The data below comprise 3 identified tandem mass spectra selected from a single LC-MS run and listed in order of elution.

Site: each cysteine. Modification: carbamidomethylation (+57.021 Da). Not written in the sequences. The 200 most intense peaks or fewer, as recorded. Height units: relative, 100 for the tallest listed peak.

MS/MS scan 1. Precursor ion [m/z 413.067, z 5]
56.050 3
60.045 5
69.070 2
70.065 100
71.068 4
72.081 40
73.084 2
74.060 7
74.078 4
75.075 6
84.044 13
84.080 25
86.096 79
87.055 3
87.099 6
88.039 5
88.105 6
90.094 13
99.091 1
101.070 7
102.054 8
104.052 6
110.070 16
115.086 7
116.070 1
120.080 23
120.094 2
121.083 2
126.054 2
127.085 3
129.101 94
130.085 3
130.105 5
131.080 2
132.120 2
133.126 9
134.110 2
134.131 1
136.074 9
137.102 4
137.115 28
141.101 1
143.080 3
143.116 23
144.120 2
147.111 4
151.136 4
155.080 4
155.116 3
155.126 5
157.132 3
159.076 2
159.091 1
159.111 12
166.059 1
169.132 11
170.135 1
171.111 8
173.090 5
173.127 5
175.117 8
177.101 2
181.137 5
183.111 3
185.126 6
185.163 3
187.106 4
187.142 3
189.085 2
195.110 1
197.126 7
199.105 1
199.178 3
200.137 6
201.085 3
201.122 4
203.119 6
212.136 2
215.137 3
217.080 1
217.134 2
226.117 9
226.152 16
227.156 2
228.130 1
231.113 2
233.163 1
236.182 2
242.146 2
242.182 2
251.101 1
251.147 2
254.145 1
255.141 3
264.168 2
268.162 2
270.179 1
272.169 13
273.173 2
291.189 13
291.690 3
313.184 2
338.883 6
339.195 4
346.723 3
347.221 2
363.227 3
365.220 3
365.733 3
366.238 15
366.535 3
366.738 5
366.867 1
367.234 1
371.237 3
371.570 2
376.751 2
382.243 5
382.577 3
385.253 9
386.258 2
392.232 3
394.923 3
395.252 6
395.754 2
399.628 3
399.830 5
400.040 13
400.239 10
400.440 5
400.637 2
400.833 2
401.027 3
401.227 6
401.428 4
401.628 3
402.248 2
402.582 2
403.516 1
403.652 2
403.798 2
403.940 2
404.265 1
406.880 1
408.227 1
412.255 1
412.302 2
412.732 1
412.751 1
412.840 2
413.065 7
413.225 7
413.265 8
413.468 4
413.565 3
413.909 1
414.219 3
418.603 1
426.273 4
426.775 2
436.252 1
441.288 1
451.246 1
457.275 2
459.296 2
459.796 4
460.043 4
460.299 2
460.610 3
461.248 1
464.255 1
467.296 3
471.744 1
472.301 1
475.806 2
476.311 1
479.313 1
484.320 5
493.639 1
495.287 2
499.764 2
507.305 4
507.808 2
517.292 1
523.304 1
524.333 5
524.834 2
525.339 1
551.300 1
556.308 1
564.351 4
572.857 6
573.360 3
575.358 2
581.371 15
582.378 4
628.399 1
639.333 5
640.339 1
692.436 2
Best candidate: PKPQLKPKPPVAAKPVIPR
Estimated probability: 99%
Fragment matches:
70.07 → imm P
71.07 → imm P 13C
72.08 → imm V
73.08 → imm V 13C
84.04 → imm Q-NH3
84.08 → imm K-NH3
86.10 → imm L/I
87.10 → imm L/I 13C
101.07 → imm Q
175.12 → y1
226.15 → b2
227.16 → b2 13C
242.15 → internal-VAA
255.14 → y2-NH3
268.16 → internal-PVA
272.17 → y2
273.17 → y2 13C
291.19 → y5^2
291.69 → y5^2 13C
338.88 → b9^3
346.72 → b6^2
347.22 → b6^2 13C
371.24 → b10^3
371.57 → b10^3 13C
382.24 → y11^3
382.58 → y11^3 13C
385.25 → y3
386.26 → y3 13C
395.25 → b7^2
395.75 → b7^2 13C
413.07 → p^5
413.27 → p^5 13C
413.47 → p^5 13C2
426.27 → y8^2
426.78 → y8^2 13C
436.25 → internal-PPVAA
459.30 → b8^2
467.30 → y4-NH3
475.81 → y9^2
476.31 → y9^2 13C
484.32 → y4
524.33 → y10^2
524.83 → y10^2 13C
525.34 → y10^2 13C2
564.35 → b5
572.86 → y11^2
573.36 → y11^2 13C
581.37 → y5
582.38 → y5 13C
628.40 → y12-NH3^2
692.44 → b6

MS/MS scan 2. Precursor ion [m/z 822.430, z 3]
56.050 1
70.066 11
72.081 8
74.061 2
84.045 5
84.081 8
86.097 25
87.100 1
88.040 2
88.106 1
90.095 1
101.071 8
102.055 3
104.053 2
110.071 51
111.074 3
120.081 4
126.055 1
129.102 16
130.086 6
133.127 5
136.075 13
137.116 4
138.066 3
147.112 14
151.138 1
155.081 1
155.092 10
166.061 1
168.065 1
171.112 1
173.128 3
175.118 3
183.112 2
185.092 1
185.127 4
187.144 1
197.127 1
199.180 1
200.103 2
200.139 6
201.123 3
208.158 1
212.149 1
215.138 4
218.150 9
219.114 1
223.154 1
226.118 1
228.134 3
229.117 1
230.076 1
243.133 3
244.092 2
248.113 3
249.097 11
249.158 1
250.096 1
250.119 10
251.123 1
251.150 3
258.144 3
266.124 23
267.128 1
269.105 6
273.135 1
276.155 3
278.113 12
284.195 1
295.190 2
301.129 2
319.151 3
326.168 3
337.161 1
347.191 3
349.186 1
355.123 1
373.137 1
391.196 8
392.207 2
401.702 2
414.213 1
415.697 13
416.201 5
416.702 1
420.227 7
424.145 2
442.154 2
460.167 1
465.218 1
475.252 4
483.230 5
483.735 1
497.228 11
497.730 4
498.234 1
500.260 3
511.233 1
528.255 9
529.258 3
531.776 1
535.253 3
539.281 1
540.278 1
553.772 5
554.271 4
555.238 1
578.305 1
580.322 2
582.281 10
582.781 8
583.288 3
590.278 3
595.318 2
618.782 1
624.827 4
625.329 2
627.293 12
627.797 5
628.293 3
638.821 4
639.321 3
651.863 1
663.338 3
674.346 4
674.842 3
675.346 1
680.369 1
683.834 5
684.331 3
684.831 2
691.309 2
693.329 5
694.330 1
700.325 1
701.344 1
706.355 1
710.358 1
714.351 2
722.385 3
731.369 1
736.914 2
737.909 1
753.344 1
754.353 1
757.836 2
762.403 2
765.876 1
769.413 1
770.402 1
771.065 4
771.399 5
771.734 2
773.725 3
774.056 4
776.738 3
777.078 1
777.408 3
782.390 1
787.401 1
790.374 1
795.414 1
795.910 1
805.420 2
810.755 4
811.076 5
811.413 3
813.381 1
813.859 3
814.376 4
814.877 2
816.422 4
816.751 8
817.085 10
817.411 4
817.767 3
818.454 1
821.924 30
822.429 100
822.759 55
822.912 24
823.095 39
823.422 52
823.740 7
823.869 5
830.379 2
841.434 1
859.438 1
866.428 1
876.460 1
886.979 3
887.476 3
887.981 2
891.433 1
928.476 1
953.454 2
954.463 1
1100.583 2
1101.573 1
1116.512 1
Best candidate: HQAQIDHYLGLANKNVKDAMAK
Estimated probability: 99%
Fragment matches:
72.08 → imm V
74.06 → y1^2
84.05 → imm Q-NH3
84.08 → imm K-NH3
86.10 → imm L/I
87.10 → imm L/I 13C
88.04 → imm D
101.07 → imm Q
104.05 → imm M
110.07 → imm H
111.07 → imm H 13C
129.10 → y1-H2O
130.09 → y1-NH3
136.08 → imm Y
147.11 → y1
171.11 → internal-LG
185.13 → internal-LA
200.10 → internal-QA
200.14 → y2-H2O
201.12 → y2-NH3
218.15 → y2
229.12 → internal-ID
248.11 → b2-H2O
249.10 → b2-NH3
266.12 → b2
267.13 → b2 13C
273.14 → internal-HY-CO
284.20 → internal-LGL
301.13 → internal-HY
319.15 → b3-H2O
337.16 → b3
349.19 → y3
414.21 → internal-HYL
415.70 → b7^2
416.20 → b7^2 13C
416.70 → b7^2 13C2
420.23 → y4
465.22 → b4
497.23 → b8^2
497.73 → b8^2 13C
498.23 → b8^2 13C2
535.25 → y5
553.77 → b9^2
554.27 → b9^2 13C
578.31 → b5
582.28 → b10^2
582.78 → b10^2 13C
595.32 → y11^2
638.82 → b11^2
639.32 → b11^2 13C
651.86 → y12^2
674.35 → b12^2
674.84 → b12^2 13C
675.35 → b12^2 13C2
680.37 → y13^2
693.33 → b6
694.33 → b6 13C
731.37 → b13^2
736.91 → y14^2
776.74 → y21^3
777.08 → y21^3 13C
795.41 → b14^2
795.91 → b14^2 13C
816.42 → p-H2O^3
816.75 → p-NH3^3
817.09 → p-NH3^3 13C
818.45 → y15^2
822.43 → p^3
822.76 → p^3 13C
823.10 → p^3 13C2
830.38 → b7
859.44 → y8-NH3
876.46 → y8
886.98 → y16^2
887.48 → y16^2 13C
887.98 → y16^2 13C2
1100.58 → y20^2

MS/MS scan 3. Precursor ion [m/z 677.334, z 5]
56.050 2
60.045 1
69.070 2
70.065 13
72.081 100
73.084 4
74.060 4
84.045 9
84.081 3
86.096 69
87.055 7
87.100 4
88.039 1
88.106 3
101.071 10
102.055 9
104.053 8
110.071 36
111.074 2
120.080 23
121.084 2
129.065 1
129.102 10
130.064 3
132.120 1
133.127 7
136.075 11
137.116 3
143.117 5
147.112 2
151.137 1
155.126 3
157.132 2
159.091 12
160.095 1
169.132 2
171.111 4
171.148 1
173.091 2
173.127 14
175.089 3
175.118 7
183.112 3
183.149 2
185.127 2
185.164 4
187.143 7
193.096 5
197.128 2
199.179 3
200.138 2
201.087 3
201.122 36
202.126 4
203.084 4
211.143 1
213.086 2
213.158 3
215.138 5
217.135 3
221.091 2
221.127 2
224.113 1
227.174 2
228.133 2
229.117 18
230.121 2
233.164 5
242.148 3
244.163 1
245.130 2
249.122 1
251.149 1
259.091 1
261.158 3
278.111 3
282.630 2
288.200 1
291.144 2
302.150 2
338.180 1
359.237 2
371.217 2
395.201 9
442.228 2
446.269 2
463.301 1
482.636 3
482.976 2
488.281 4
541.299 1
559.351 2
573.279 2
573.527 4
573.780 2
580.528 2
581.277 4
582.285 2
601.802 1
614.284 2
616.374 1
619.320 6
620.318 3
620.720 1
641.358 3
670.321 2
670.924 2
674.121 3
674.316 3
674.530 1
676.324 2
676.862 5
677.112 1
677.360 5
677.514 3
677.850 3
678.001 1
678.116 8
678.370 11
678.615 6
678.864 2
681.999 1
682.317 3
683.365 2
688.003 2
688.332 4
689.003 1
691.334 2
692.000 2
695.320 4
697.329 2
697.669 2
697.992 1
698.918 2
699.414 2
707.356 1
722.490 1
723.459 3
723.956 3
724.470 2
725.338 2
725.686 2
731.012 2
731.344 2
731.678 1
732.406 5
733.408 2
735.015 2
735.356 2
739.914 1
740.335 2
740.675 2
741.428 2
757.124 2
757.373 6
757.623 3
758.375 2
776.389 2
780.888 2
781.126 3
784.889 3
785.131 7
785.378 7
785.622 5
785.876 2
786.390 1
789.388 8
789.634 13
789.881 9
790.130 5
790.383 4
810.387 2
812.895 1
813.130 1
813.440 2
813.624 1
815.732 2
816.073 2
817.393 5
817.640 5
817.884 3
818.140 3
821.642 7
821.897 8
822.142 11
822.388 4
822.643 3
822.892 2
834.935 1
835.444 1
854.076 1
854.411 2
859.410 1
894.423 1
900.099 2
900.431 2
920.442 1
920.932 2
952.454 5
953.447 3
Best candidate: VEETVKHDWDRMIEAVQNHIGSLNWGYR
Estimated probability: 90%
Fragment matches:
60.05 → imm S
72.08 → imm V
73.08 → imm V 13C
74.06 → imm T
84.05 → imm E-H2O
84.08 → imm K-NH3
86.10 → imm L/I
87.06 → imm N
87.10 → imm L/I 13C
88.04 → imm D
101.07 → imm Q
102.06 → imm E
104.05 → imm M
110.07 → imm H
111.07 → imm H 13C
136.08 → imm Y
143.12 → internal-AV-CO
159.09 → imm W
160.10 → imm W 13C
171.11 → internal-AV
173.09 → internal-EA-CO
175.12 → y1
193.10 → internal-GY-CO
200.14 → internal-VQ-CO
201.09 → internal-EA
201.12 → a2
202.13 → a2 13C
217.14 → internal-MI-CO
221.09 → internal-GY
228.13 → internal-VQ
229.12 → b2
230.12 → b2 13C
245.13 → internal-MI
251.15 → internal-HI
259.09 → internal-EE
282.63 → y4-NH3^2
291.14 → y4^2
338.18 → y2
395.20 → y3
581.28 → y4
582.29 → y4 13C
601.80 → y10^2
695.32 → y5
815.73 → y20^3
816.07 → y20^3 13C
854.08 → y21^3
854.41 → y21^3 13C
920.44 → b15^2
952.45 → y8

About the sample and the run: The biological material was derived from Homo sapiens. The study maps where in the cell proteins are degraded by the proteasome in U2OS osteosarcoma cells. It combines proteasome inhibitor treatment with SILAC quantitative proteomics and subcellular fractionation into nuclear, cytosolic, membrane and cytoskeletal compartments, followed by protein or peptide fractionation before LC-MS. The sample: strain: U2OS; material: cells; method: SILAC labelling, Q Exactive. Protease for the digest: trypsin. Note that fragmentation was by HCD.